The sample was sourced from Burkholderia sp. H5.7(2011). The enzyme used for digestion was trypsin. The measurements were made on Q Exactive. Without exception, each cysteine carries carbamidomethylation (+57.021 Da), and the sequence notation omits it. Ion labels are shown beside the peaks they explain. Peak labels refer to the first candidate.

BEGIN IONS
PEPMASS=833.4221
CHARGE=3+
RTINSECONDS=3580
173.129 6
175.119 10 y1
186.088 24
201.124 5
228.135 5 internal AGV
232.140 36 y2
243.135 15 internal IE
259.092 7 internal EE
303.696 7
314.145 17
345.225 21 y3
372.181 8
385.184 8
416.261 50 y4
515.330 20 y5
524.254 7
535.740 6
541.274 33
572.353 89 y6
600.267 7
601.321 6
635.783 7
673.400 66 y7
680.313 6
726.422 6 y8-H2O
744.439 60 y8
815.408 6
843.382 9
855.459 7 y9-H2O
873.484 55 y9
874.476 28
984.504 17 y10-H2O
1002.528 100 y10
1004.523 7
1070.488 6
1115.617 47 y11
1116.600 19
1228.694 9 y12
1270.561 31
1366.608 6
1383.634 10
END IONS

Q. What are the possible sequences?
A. GKQAGVGEDEVEALIEEATGVALGR
Reliability: fairly confident, 90%
Close rivals: n/a

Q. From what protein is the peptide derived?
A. Peptidase M61 (BW685_16835, A0A1R1JAY9, Burkholderia ubonensis), residues 432 to 456 (other genes whose proteins hold it: 13).

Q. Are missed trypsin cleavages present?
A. n = 1; after K2.